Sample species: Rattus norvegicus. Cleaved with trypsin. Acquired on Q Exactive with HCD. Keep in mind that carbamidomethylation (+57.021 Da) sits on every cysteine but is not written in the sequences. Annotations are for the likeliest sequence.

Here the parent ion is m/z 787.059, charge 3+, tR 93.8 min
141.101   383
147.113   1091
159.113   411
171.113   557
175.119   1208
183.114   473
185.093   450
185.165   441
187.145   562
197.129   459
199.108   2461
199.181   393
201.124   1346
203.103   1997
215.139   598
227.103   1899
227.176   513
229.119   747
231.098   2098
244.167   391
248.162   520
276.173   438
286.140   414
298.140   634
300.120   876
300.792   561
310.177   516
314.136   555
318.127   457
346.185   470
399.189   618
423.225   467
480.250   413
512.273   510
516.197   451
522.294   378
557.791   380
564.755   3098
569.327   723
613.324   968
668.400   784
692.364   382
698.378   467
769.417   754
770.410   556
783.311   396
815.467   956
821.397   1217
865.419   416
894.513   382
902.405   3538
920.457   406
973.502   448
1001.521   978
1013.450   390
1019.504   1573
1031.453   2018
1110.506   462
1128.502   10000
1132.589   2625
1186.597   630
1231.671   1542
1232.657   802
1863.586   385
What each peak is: 147.113 (y1 +K), 310.177 (y2 +Y), 512.273 (y4 +TT), 613.324 (y5 +T), 902.405 (y8 +SSD), 1031.453 (y9 +E), 1128.502 (y10 +P), 564.755 (y10 2+), 231.098 (b2 +TE), 318.127 (b3 +S), 692.364 (b6 +VFK), 821.397 (b7 +E), 1019.504 (b9 +PT), 1132.589 (b10 +L), 1231.671 (b11 +V), 1013.450 (y9-H2O), 1110.506 (y10-H2O), 300.120 (b3-H2O), 399.189 (b4-H2O), 557.791 (b10-H2O 2+), 865.419 (b16-NH3 2+), 203.103 (a2), 171.113 (int(PT-CO)), 187.145 (int(TL-CO)), 197.129 (int(VP)), 199.108 (int(PT)), 215.139 (int(TL)), 227.103 (int(EP)), 276.173 (int(FK)), 314.136 (int(PES)), 516.197 (int(PESSD))
Top hit: TESVFKEPTLVPESSDTTTYK (99%)
Modified residues: none
Monoisotopic mass: 2358.1479 Da
Intensity explained: 70%
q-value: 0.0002
Stretches of unproven order: T1-E2, V4-K6, P8-T9, S14-D16